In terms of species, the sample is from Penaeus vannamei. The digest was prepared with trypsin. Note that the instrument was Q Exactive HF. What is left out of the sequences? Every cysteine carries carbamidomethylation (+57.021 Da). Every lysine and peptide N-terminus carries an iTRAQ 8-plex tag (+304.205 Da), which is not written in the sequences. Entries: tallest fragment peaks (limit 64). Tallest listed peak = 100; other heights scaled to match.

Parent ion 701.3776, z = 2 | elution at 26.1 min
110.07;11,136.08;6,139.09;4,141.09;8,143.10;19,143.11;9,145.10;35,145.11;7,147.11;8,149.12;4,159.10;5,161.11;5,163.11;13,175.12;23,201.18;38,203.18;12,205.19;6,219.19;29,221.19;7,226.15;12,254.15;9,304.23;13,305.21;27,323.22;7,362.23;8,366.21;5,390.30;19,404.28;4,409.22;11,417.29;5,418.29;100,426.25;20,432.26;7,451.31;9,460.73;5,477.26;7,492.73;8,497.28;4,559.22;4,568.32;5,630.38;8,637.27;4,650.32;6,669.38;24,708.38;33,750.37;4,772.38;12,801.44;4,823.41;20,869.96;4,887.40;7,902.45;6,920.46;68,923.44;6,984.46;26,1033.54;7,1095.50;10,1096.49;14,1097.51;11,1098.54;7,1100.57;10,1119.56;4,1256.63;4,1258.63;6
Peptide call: LPN[+0.9840]GM[+15.9949]AAPPGR
Assignment confidence: 99%
Mods: deamidation on N3 and oxidation on M5; Molecular formula: C53[13C]7H100N17[15N]O18S; Error: +1.3 ppm; Share of listed intensity explained: 47%; Backbone bonds with an ion: 7 of 10; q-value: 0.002; Protein match: Putative hemocytin (C7M84_019118, A0A3R7P7D5); Organism: Penaeus vannamei; Measured neutral mass: 1400.741 Da
Identified fragments: 418.29 b1, 920.46 y10-CH4SO, 708.38 y8-CH4SO, 984.46 y10, 669.38 p-CH4SO^2+, 175.12 y1, 426.25 y4, 823.41 y9-CH4SO, 390.30 a1, 772.38 y8, 409.22 y4-NH3, 630.38 b3, 492.73 y10^2+, 887.40 y9, 460.73 y10-CH4SO^2+, 568.32 y6, 559.22 int(PN[+0.9840]GM[+15.9949]AA), 497.28 y5